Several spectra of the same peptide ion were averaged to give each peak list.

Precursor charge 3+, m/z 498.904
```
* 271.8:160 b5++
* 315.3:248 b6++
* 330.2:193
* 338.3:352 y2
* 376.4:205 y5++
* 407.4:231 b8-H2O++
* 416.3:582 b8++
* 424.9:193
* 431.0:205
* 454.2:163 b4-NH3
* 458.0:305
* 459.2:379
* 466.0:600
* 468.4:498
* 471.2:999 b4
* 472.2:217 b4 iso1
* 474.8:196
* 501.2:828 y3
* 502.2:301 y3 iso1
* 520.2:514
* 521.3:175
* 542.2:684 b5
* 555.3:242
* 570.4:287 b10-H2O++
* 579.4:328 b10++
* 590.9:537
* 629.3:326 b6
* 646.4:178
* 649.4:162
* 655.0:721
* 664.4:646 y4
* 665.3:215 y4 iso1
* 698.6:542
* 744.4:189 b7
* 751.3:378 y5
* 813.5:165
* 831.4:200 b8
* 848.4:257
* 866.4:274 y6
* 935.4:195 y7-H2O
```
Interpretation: RVSQASDSYYYR (99%)
Backbone bonds with an ion: 7 of 11 | Protein: Protein ElaB (elaB, P0AEH5) | Position in protein: 53-64 | Taxon: Escherichia coli

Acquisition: Sample from Escherichia coli. Fragmentation: CID. Fragment tolerance: 0.5 m/z.